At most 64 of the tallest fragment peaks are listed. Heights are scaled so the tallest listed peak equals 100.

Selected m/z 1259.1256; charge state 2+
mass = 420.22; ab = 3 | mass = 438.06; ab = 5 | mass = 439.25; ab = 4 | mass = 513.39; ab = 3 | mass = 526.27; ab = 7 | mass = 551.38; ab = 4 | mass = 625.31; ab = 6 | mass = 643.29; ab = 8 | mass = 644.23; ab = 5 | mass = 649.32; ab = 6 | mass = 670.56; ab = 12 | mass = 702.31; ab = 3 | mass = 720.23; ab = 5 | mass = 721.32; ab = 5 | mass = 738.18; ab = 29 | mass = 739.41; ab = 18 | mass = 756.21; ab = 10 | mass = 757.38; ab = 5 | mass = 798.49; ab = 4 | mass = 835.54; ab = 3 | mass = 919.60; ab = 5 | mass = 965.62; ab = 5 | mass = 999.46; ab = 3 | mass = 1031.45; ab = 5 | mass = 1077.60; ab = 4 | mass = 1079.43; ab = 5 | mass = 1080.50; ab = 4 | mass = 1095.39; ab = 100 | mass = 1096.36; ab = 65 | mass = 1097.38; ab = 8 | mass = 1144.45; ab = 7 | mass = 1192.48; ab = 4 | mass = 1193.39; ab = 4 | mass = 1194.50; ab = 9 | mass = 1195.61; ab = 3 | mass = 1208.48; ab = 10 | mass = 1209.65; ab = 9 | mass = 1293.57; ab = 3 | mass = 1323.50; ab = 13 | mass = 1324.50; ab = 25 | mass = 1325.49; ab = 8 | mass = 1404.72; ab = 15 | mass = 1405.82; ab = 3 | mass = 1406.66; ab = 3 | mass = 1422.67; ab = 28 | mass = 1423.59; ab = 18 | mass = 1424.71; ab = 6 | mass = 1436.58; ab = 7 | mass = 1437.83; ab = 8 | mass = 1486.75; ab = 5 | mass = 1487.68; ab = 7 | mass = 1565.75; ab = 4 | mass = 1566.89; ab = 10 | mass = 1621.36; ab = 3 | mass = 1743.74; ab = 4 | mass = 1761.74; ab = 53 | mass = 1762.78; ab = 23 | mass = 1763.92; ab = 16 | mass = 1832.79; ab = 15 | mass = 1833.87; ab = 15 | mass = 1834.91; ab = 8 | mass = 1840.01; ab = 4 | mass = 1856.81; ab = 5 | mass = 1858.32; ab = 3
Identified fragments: 1095.39 (y10), 1208.48 (y11 +I), 1323.50 (y12 +D), 1436.58 (y13 +I), 1565.75 (y14 +E), 1761.74 (y16 +PV), 1832.79 (y17 +A), 1031.45 (y19++ +TQ), 756.21 (b7), 1194.50 (b11), 1422.67 (b13 +DI), 1743.74 (y16-H2O), 438.06 (b4-H2O), 738.18 (b7-H2O), 1404.72 (b13-H2O), 757.38 (b7 M+1), 1096.36 (y10 M+1), 1195.61 (b11 M+1), 1209.65 (y11 M+1), 1405.82 (b13-H2O M+1), 1423.59 (b13 M+1), 1762.78 (y16 M+1), 1833.87 (y17 M+1)
Possible identities:
1. ETPQTQAPVEIDIPEAQGGFFSR	0.99
Mods: none
Chemical formula: C111H169N29O38
Bond coverage: 8 of 22
Order taken from the database: E1-Q4, T5-Q6, P8-V9, P14-R23

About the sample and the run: The sample is from Escherichia coli. The sample: material: cells. The sample was digested using trypsin. Instrument: LTQ Orbitrap Elite; fragmentation: CID. Fragment tolerance: 0.5 m/z.